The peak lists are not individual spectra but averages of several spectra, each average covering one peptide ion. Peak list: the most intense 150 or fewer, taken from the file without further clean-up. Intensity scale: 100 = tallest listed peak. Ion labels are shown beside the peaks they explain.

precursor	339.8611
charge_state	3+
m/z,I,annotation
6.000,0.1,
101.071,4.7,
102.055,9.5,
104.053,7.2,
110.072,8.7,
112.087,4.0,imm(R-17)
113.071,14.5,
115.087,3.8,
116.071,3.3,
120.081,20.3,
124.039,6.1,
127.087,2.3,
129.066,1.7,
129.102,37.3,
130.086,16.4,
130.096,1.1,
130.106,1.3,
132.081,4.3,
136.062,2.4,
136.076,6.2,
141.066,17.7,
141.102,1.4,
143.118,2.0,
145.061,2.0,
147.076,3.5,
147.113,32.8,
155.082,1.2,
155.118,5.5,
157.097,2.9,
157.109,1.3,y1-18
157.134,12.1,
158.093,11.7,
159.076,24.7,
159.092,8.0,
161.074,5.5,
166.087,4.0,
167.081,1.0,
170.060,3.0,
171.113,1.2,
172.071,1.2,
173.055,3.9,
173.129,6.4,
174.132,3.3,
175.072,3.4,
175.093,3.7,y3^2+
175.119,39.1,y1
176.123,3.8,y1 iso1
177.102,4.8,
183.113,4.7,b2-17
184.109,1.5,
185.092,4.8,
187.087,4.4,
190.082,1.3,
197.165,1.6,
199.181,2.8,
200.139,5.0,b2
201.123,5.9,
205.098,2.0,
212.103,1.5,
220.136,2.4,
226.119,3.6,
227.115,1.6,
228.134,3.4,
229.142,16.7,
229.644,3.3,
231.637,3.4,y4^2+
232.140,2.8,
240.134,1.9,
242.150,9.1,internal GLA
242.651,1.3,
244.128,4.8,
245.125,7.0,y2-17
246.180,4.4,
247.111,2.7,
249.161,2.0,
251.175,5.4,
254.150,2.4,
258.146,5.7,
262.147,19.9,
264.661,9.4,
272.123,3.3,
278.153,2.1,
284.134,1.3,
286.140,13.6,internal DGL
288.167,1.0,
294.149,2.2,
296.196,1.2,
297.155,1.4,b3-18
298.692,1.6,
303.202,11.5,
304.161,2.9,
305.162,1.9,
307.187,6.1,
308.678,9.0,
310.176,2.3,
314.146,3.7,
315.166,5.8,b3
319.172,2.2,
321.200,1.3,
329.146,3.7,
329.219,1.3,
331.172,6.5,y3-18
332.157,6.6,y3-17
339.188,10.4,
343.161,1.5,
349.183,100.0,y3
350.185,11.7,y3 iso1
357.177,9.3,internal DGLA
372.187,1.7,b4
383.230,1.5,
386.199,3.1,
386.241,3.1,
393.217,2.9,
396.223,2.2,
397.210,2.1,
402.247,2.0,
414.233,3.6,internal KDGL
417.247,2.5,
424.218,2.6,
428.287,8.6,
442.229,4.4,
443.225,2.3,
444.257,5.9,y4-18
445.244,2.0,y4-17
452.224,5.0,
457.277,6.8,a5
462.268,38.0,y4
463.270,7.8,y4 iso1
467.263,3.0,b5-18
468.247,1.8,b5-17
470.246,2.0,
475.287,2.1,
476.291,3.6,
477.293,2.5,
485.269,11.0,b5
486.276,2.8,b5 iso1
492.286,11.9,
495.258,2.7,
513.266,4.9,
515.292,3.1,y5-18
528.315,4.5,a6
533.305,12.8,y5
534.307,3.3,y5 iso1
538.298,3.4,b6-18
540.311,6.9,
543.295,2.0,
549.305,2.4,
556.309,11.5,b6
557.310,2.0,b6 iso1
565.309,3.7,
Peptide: AKDGLALSSR
Confidence: firm, 99%
Other candidates: -
Modified residues: none; Theoretical neutral mass: 1016.5615 Da; Matched intensity: 38%; Cleavages seen: 7 of 9; Protein match: Pantothenate synthetase (panC, P31663); Protein positions: 180-189

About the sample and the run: Source species: Escherichia coli. Precursor fragmentation: HCD.